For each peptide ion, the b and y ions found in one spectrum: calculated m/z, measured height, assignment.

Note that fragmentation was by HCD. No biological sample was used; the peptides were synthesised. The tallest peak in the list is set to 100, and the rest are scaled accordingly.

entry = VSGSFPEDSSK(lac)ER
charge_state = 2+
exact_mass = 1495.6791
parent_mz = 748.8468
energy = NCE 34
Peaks
175.119;46 "y1"
187.108;7 "b2"
244.129;7 "b3"
304.162;9 "y2"
331.161;6 "b4"
478.230;2 "b5"
510.236;19 "y8 2+"
575.282;5 "b6"
583.770;6 "y9 2+"
678.342;18 "y5"
793.369;13 "y6"
922.411;13 "y7"
1019.464;100 "y8"
1166.532;8 "y9"
1310.586;6 "y11"
1397.618;2 "y12"
$$$$

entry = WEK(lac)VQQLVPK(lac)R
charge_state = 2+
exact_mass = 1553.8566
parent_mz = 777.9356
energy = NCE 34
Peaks
175.119;16 "y1"
316.129;9 "b2"
375.235;3 "y2"
472.288;100 "y3"
516.245;44 "b3"
571.356;27 "y4"
615.314;7 "b4"
684.440;22 "y5"
743.372;2 "b5"
812.499;25 "y6"
871.431;2 "b6"
940.557;64 "y7"
984.515;2 "b7"
1039.626;40 "y8"
1083.583;1 "b8"
1239.742;27 "y9"
1368.785;9 "y10"
$$$$

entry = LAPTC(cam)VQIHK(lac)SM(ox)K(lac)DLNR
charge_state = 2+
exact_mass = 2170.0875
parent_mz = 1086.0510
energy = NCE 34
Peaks
175.119;100 "y1"
185.128;4 "b2"
282.181;6 "b3"
289.162;15 "y2"
402.246;6 "y3"
510.768;2 "b9 2+"
1288.631;36 "y9"
$$$$

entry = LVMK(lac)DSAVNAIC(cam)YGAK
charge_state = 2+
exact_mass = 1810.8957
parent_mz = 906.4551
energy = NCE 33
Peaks
147.113;36 "y1"
213.160;100 "b2"
218.150;24 "y2"
275.171;40 "y3"
438.235;72 "y4"
$$$$

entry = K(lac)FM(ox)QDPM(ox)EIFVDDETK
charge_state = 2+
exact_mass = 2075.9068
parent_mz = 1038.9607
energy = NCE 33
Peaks
248.160;43 "y2"
348.192;87 "b2"
492.230;36 "y4"
495.227;37 "b3"
607.257;88 "y5"
706.325;46 "y6"
738.313;69 "b5"
853.394;100 "y7"
1339.609;48 "y11"
$$$$

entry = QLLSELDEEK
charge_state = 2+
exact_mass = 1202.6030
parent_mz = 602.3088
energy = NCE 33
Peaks
147.113;43 "y1"
242.150;19 "b2"
276.155;18 "y2"
355.234;9 "b3"
405.198;13 "y3"
442.266;2 "b4"
520.225;24 "y4"
571.309;3 "b5"
633.309;31 "y5"
762.352;28 "y6"
849.384;100 "y7"
962.468;70 "y8"
1057.505;2 "b9"
1075.552;9 "y9"
$$$$

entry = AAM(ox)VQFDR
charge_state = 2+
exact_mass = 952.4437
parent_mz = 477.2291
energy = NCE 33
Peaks
143.081;54 "b2"
175.119;60 "y1"
290.146;3 "y2"
389.185;3 "b4"
406.192;14 "y6 2+"
437.214;7 "y3"
664.312;100 "b6"
811.377;83 "y6"
$$$$

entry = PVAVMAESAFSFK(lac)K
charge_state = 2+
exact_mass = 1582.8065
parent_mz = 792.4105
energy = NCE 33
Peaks
147.113;20 "y1"
197.128;58 "b2"
268.166;100 "b3"
347.229;26 "y2"
367.234;31 "b4"
494.297;17 "y3"
498.274;8 "b5"
581.329;24 "y4"
728.398;13 "y5"
799.435;12 "y6"
886.467;24 "y7"
1015.509;19 "y8"
1086.547;35 "y9"
1217.587;51 "y10"
1316.656;18 "y11"
1387.693;31 "y12"
1486.761;5 "y13"
$$$$

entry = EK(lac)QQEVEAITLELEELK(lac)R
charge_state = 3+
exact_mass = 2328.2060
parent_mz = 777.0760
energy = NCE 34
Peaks
175.119;65 "y1"
330.166;15 "b2"
358.167;7 "b5 2+"
375.235;32 "y2"
407.701;17 "b6 2+"
458.225;10 "b3"
472.222;23 "b7 2+"
488.319;26 "y3"
507.741;16 "b8 2+"
586.283;5 "b4"
614.806;9 "b10 2+"
617.362;54 "y4"
715.326;42 "b5"
746.404;94 "y5"
814.394;32 "b6"
859.488;92 "y6"
943.437;22 "b7"
988.531;100 "y7"
1014.474;42 "b8"
1101.615;49 "y8"
1127.558;9 "b9"
1202.663;79 "y9"
1315.747;11 "y10"
$$$$

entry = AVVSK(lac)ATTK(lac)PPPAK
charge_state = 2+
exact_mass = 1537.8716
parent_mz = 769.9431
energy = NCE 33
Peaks
147.113;3 "y1"
171.113;22 "b2"
218.150;10 "y2"
270.181;9 "b3"
315.203;11 "y3"
357.213;4 "b4"
412.255;23 "y4"
509.308;100 "y5"
557.329;2 "b5"
628.366;3 "b6"
635.356;1 "y11 2+"
709.424;9 "y6"
810.472;7 "y7"
911.520;24 "y8"
982.557;40 "y9"
1182.673;10 "y10"
1269.705;18 "y11"
1368.773;5 "y12"
$$$$